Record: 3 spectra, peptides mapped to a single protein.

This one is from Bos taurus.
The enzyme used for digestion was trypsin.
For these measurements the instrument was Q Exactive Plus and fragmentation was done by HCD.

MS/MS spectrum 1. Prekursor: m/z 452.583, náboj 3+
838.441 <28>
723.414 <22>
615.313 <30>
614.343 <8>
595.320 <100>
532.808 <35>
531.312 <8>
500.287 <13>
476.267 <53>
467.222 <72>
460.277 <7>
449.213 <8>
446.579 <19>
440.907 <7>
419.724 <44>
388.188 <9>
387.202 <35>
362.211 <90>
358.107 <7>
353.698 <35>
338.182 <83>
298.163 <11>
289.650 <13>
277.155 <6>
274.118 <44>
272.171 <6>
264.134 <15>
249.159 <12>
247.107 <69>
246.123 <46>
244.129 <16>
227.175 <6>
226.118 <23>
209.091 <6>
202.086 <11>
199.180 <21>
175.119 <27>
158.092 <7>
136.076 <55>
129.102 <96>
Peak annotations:
y1+	175.12
y2+	338.18
y3+	467.22
y4+	595.32
y4++	298.16
y5+	723.41
y5++	362.21
y6+	838.44
y6++	419.72
y7++	476.27
y8++	532.81
y9++	614.34
y1-NH3+	158.09
y3-H2O+	449.21
y4-NH3++	289.65
y5-NH3++	353.70
b2-H2O+	274.12
b3-H2O+	387.20
b3-NH3+	388.19
b4-H2O+	500.29
b5-H2O+	615.31
a2+	264.13
precursor-H2O+++	446.58
int LL-CO	199.18
int LL	227.18
int DK	244.13
int YL-CO	249.16
int YL	277.16
immonium Y	136.08
First choice: QYLLDKKEYR
P(correct): 99%
Close rivals: none

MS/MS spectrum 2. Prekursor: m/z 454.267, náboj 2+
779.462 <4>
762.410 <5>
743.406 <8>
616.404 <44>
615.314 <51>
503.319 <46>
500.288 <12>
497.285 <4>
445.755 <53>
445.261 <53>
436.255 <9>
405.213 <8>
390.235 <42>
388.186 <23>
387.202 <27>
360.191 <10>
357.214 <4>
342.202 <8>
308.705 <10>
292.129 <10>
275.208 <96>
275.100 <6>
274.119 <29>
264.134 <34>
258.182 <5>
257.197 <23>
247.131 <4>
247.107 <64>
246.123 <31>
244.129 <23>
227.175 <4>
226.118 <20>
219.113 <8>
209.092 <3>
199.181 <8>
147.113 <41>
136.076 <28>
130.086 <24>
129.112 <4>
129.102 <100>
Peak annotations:
y1+	147.11
y2+	275.21
y3+	390.24
y4+	503.32
y5+	616.40
y5++	308.71
y6+	779.46
b2+	292.13
b3+	405.21
y1-H2O+	129.10
y1-NH3+	130.09
y2-H2O+	257.20
y2-NH3+	258.18
b2-H2O+	274.12
b2-NH3+	275.10
b3-H2O+	387.20
b3-NH3+	388.19
b4-H2O+	500.29
b5-H2O+	615.31
b6-H2O+	743.41
a2+	264.13
precursor-H2O++	445.26
precursor-NH3++	445.76
int LL-CO	199.18
int LL	227.18
int DK	244.13
int LLD	342.20
int LDK	357.21
immonium Y	136.08
First choice: QYLLDKK
P(correct): 99%
Close rivals: none

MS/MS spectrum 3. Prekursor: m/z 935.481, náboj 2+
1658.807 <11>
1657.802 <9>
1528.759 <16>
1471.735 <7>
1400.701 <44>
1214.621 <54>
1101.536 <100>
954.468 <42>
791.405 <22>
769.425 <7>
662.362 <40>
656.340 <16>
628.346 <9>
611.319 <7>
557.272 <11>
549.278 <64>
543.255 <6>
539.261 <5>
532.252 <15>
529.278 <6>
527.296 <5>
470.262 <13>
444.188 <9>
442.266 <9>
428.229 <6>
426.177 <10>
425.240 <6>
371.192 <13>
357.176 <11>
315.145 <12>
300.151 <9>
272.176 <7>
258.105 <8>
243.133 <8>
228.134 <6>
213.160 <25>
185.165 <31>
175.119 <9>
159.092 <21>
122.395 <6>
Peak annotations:
y1+	175.12
y4+	549.28
y5+	662.36
y6+	791.41
y7+	954.47
y8+	1101.54
y9+	1214.62
y10+	1400.70
y11+	1471.74
y12+	1528.76
y13+	1657.80
b2+	213.16
b5+	470.26
b6+	656.34
b7+	769.43
y4-NH3+	532.25
a2+	185.17
a5+	442.27
a6+	628.35
int LE	243.13
int GAW	315.15
int LEGA	371.19
int GAWI	428.23
int EGAW	444.19
immonium W	159.09
y13+ 13C	1658.81
First choice: VLEGAWIFYELPNYR
P(correct): 99%
Close rivals: none

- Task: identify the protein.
  Gamma-crystallin S (CRYGS, P06504).

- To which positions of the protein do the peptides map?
  VLEGAWIFYELPNYR (132-146), QYLLDKK (149-155), QYLLDKKEYR (149-158).

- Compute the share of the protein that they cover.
  A total of 25 of 178 residues (14%).